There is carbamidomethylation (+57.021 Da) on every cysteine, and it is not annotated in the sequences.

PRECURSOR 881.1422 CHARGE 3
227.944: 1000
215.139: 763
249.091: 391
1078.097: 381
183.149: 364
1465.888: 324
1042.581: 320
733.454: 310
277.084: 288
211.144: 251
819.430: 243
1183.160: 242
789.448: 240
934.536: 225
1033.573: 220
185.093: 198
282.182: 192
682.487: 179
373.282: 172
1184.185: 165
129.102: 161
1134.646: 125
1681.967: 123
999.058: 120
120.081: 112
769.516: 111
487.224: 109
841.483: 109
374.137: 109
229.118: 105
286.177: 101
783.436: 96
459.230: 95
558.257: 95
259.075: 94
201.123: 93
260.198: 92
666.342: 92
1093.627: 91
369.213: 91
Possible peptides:
* M[+15.9949]EPLASESVSEPTQEKLSPLVLLK | very strong
Molecular formula: C116H197N27O40S; Calculated monoisotopic mass: 2640.3932 Da; Precursor mass error: +4.4 ppm; Bonds covered: 12 of 23; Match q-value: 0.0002; Source protein: Alpha-2-antiplasmin isoform X1 (Serpinf2, A0AAX6PQK4); Protein's organism: Heterocephalus glaber; Observed mass: 2640.405 Da; Stretches of unproven order: M1-E2, S8-V9, S10-E11, P12-L17, P19-V21, L23-K24
Assignments:
y1-H2O: 129.102
PL-CO internal: 183.149
SP internal: 185.093
LS internal: 201.123
PL internal: 211.144
a2: 249.091
b2-H2O: 259.075
y2: 260.198
b2: 277.084
PLA internal: 282.182
PLAS internal: 369.213
y3: 373.282
b3: 374.137
b4: 487.224
b5: 558.257
y6: 682.487
y13++: 733.454
y7: 769.516
y14-NH3++: 789.448
y15++: 841.483
y17++: 934.536
y18++: 999.058
y19-H2O++: 1033.573
y19++: 1042.581
y20++: 1078.097
y21++: 1134.646
y22++: 1183.160
y13: 1465.888
y15: 1681.967

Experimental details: Organisms in this study: Mus musculus and Heterocephalus glaber. Experimental condition: extract: in-gel tryptic digest. Digestion enzyme: trypsin. MS2 spectra: HCD, acquired on Orbitrap Exploris 480.